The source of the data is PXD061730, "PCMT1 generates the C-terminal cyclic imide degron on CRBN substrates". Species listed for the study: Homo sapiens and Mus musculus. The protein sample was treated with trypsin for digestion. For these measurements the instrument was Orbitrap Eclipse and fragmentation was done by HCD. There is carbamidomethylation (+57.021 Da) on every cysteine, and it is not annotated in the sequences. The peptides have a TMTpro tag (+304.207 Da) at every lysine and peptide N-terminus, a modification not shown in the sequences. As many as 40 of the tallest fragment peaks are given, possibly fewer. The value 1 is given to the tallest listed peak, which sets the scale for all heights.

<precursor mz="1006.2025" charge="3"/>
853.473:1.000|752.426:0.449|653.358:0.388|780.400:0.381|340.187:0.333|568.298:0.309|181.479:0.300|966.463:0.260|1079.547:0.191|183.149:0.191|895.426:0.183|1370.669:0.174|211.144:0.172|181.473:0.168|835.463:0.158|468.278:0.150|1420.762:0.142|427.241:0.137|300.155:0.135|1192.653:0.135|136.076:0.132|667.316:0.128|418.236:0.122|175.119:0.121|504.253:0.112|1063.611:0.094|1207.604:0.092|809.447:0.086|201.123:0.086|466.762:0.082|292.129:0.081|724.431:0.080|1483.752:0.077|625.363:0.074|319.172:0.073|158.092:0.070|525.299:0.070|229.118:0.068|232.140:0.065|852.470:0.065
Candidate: YGQVTPLEIDILYQLADLYNASGR (high)
Bond coverage: 20 of 23; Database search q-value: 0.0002; Neutral mass: 3015.586 Da; Order not shown by the fragments: P6-L7, I9-D10, N20-A21
Peaks accounted for:
853.473:1.000 = b5|752.426:0.449 = b4|653.358:0.388 = b3|780.400:0.381 = y7|340.187:0.333 = internal PLE|568.298:0.309 = internal PLEID|181.479:0.300 = unassigned|966.463:0.260 = y9|1079.547:0.191 = y10|183.149:0.191 = internal PL-CO|895.426:0.183 = y8|1370.669:0.174 = y12|211.144:0.172 = internal PL|181.473:0.168 = unassigned|835.463:0.158 = b5-H2O|468.278:0.150 = b1|1420.762:0.142 = b10|427.241:0.137 = unassigned|300.155:0.135 = internal LAD|1192.653:0.135 = b8|136.076:0.132 = immonium Y|667.316:0.128 = y6|418.236:0.122 = unassigned|175.119:0.121 = y1|504.253:0.112 = y5|1063.611:0.094 = b7|1207.604:0.092 = y11|809.447:0.086 = unassigned|201.123:0.086 = internal VT|466.762:0.082 = unassigned|292.129:0.081 = internal YQ|724.431:0.080 = a4|1483.752:0.077 = y13|625.363:0.074 = a3|319.172:0.073 = y3|158.092:0.070 = y1-NH3|525.299:0.070 = b2|229.118:0.068 = internal ID|232.140:0.065 = y2|852.470:0.065 = unassigned